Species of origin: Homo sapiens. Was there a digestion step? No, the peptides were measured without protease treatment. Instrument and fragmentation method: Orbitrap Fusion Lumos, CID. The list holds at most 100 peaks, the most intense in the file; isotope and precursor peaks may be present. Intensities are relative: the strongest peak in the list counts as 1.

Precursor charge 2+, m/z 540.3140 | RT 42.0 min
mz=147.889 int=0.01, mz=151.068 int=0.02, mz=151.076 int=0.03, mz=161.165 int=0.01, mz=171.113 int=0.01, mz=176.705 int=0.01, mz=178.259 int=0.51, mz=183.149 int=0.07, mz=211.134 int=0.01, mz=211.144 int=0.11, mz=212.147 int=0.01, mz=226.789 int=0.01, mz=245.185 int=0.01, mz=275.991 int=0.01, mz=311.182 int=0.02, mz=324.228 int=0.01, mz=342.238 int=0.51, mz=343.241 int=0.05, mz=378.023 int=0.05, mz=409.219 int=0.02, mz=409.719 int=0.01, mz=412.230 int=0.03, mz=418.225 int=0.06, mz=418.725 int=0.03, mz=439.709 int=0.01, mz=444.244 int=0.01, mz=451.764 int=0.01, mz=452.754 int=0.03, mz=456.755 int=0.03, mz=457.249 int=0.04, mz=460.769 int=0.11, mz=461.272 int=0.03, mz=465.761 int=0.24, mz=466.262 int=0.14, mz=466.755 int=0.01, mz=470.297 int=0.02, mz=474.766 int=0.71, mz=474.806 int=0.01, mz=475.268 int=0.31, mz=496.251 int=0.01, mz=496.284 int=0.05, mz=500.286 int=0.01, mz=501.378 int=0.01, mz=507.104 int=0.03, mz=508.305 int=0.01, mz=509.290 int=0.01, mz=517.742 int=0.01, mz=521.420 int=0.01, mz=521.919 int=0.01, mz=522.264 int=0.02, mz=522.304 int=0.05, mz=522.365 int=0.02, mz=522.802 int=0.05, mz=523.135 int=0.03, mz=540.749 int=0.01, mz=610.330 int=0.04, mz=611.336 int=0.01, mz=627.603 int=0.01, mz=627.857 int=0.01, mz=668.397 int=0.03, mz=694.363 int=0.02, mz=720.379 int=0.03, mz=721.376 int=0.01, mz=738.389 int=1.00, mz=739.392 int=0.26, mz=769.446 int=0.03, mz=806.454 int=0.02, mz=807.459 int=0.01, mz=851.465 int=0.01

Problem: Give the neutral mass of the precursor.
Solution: By the relation M = (m/z − 1.00728) × 2, M is 1078.613 Da.

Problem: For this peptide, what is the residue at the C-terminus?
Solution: L/I = leucine or isoleucine.

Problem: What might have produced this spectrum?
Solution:
#1 GPRTPTQPLL [very strong, 99%]

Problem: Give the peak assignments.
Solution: 183.149 -> int(PL-CO) | 211.144 -> int(PL) | 212.147 -> int(PL) iso1 | 245.185 -> y2 | 311.182 -> b3 | 324.228 -> y3-H2O | 342.238 -> y3 | 343.241 -> y3 iso1 | 409.219 -> b8-H2O++ | 409.719 -> b8-H2O++ iso1 | 412.230 -> b4 | 418.225 -> b8++ | 418.725 -> b8++ iso1 | 465.761 -> b9-H2O++ | 466.262 -> b9-H2O++ iso1 | 470.297 -> y4 | 474.766 -> b9++ | 475.268 -> b9++ iso1 | 610.330 -> b6 | 611.336 -> b6 iso1 | 668.397 -> y6 | 720.379 -> b7-H2O | 721.376 -> b7-H2O iso1 | 738.389 -> b7 | 739.392 -> b7 iso1 | 769.446 -> y7

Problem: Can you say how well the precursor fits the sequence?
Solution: Theoretical m/z 540.3140; mass error 0.0 ppm.

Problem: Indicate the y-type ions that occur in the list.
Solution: y2, y3, y4, y6 and y7.

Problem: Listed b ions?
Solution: b3, b4, b6, b7, b8 and b9.